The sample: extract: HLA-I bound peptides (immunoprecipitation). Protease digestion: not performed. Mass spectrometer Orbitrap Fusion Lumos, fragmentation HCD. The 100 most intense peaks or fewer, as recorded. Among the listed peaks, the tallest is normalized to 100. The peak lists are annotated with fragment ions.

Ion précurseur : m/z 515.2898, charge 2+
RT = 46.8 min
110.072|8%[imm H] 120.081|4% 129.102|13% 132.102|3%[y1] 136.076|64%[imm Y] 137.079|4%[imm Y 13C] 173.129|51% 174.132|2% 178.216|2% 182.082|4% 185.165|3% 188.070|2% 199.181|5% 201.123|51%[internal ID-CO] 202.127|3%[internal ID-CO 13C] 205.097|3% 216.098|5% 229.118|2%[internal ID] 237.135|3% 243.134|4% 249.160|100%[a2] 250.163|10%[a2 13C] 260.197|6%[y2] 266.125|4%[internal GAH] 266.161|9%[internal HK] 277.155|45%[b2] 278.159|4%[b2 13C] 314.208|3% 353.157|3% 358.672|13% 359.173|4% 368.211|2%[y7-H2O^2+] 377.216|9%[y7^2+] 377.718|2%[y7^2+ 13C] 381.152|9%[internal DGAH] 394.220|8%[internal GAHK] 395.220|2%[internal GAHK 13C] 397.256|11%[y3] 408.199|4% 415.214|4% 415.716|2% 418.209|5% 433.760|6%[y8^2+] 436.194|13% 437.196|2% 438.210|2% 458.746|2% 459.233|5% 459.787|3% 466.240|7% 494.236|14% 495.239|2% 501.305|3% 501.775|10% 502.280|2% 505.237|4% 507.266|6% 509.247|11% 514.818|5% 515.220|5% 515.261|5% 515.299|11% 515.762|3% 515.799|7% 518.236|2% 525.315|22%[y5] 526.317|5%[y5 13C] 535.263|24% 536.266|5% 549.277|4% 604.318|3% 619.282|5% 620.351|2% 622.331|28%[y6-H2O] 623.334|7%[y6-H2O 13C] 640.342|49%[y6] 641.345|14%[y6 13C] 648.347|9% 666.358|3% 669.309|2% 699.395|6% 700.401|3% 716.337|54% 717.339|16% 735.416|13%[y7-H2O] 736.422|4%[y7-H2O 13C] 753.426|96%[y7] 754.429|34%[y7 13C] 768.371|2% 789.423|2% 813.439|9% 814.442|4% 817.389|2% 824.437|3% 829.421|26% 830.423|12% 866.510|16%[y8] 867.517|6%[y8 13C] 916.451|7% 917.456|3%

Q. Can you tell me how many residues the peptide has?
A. Peptide length = 9 residues.

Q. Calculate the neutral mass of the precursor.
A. Evaluating 2 × (m/z − 1.00728) gives 1028.565 Da.

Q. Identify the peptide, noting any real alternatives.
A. YLIDGAHKI
Estimated probability: 0.99

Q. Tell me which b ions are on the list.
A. b2.

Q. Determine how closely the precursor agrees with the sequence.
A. We calculate m/z 515.2900, so the error is -0.4 ppm.

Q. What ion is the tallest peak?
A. Ion: a2. m/z: 249.160. Corresponds to the first 2 residues (YL), charge 1+, minus CO.

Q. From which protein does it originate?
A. Glutathione S-transferase Mu 4 (GSTM4, Q03013), residues 62 to 70 (shared; other genes: 2).